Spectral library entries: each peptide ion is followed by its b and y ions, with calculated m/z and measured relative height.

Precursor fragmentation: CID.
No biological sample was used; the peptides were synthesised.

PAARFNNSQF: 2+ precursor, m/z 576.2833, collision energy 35
166.086	40	y1
169.097	10	b2
240.134	30	b3
272.156	10	b5++
294.145	100	y2
329.177	10	b6++
381.177	50	y3
386.198	50	b7++
396.235	110	b4
429.714	110	b8++
493.744	999	b9++
495.220	80	y4
527.757	10	y9++
543.304	160	b5
609.263	20	y5
657.347	130	b6
756.331	40	y6
771.390	250	b7
858.422	250	b8
912.432	20	y7
983.469	50	y8
986.480	90	b9
1054.506	10	y9

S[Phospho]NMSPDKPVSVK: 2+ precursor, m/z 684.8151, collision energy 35
246.181	90	y2
282.049	130	b2
329.218	20	y6++
333.213	170	y3
386.732	30	y7++
413.089	140	b3
420.652	50	b7++
432.282	30	y4
435.258	50	y8++
469.178	140	b8++
478.774	450	y9++
500.121	320	b4
518.712	20	b9++
529.334	480	y5
544.294	340	y10++
562.228	120	b10++
597.174	190	b5
601.316	729	y11++
611.762	150	b11++
657.429	839	y6
712.201	60	b6
772.456	30	y7
840.296	40	b7
869.509	999	y8
937.349	30	b8
956.541	639	y9
1036.417	70	b9
1123.449	20	b10
1222.517	120	b11

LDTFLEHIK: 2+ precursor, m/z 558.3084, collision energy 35
229.118	130	b2
260.197	80	y2
330.166	120	b3
393.729	30	y6++
397.256	160	y3
444.253	999	y7++
477.234	80	b4
501.766	250	y8++
526.298	420	y4
590.318	60	b5
639.382	609	y5
719.361	50	b6
786.451	390	y6
856.420	160	b7
887.499	529	y7
969.504	210	b8
1002.525	100	y8

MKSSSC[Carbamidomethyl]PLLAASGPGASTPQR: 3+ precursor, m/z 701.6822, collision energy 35
260.143	20	b2
294.659	20	y5++
303.178	20	y2
330.177	20	y6++
347.175	10	b3
358.688	10	y7++
389.665	40	b7++
400.230	370	y3
407.214	549	y8++
435.725	180	y9++
446.207	20	b8++
479.241	90	y10++
501.278	320	y4
502.749	50	b9++
514.760	90	y11++
521.239	30	b5
538.267	100	b10++
550.278	170	y12++
573.786	190	b11++
588.310	460	y5
606.820	70	y13++
617.302	150	b12++
645.813	460	b13++
659.347	250	y6
663.362	40	y14++
681.269	170	b6
694.339	20	b14++
711.889	50	y15++
716.369	140	y7
722.850	90	b15++
758.368	260	b16++
778.322	30	b7
791.904	30	y16++
801.884	260	b17++
813.421	999	y8
835.420	30	y17++
852.408	320	b18++
870.443	440	y9
878.936	20	y18++
891.406	40	b8
900.935	20	b19++
922.452	50	y19++
957.475	250	y10
964.964	50	b20++
986.499	20	y20++
1004.490	110	b9
1028.512	100	y11
1075.527	70	b10
1099.549	90	y12
1146.565	80	b11
1233.597	120	b12
1290.618	220	b13

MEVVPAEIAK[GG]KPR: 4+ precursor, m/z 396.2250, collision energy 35
200.637	20	y3++
261.090	120	b2
272.172	20	y2
276.180	80	y6+++
319.194	30	y7+++
321.706	50	y4++
357.224	410	y5++
360.159	160	b3
375.224	999	y9+++
408.247	50	y10+++
413.767	569	y6++
441.270	50	y11+++
459.227	390	b4
469.927	320	b12+++
478.288	959	y7++
484.284	50	y12+++
513.806	450	y8++
556.280	200	b5
562.333	380	y9++
611.867	20	y10++
627.317	100	b6
756.360	60	b7

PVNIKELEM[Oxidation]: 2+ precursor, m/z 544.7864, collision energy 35
166.053	160	y1
197.128	200	b2
276.679	130	b5++
295.096	70	y2
311.171	220	b3
341.200	10	b6++
389.704	10	y6++
397.742	20	b7++
408.180	70	y3
424.255	150	b4
446.726	40	y7++
462.263	120	b8++
496.260	40	y8++
537.222	90	y4
552.350	20	b5
665.317	330	y5
681.393	60	b6
778.401	190	y6
794.477	170	b7
892.444	999	y7
923.520	410	b8
991.513	90	y8

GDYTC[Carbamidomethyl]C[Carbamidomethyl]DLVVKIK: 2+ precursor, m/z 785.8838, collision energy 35
260.197	40	y2
336.119	10	b3
388.292	130	y3
437.167	40	b4
487.360	120	y4
567.804	100	y9++
586.429	70	y5
597.197	30	b5
618.328	200	y10++
699.513	999	y6
712.831	10	b12++
757.228	20	b6
814.540	60	y7
872.255	60	b7
974.570	150	y8
985.339	40	b8
1084.407	80	b9
1134.601	190	y9
1183.476	140	b10
1235.649	40	y10
1311.571	20	b11
1424.655	100	b12

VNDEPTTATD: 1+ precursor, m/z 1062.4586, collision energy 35
407.177	20	y4
458.188	30	b4
508.225	30	y5
555.241	10	b5
605.278	989	y6
656.289	110	b6
734.320	80	y7
757.336	330	b7
828.373	999	b8
849.347	60	y8
929.421	470	b9
963.390	30	y9

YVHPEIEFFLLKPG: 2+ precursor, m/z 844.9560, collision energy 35
301.187	60	y3
400.198	340	b3
414.271	30	y4
497.251	20	b4
508.248	20	b8++
527.355	60	y5
532.313	20	y9++
581.782	180	b9++
626.293	60	b5
638.324	160	b10++
645.361	90	y11++
674.424	90	y6
694.866	130	b11++
713.890	480	y12++
739.377	80	b6
758.914	90	b12++
763.424	40	y13++
807.440	230	b13++
821.492	60	y7
868.420	50	b7
950.535	40	y8
1015.488	80	b8
1063.619	40	y9
1162.557	270	b9
1192.661	30	y10
1275.641	440	b10
1289.714	619	y11
1388.725	999	b11
1426.773	20	y12
1516.820	150	b12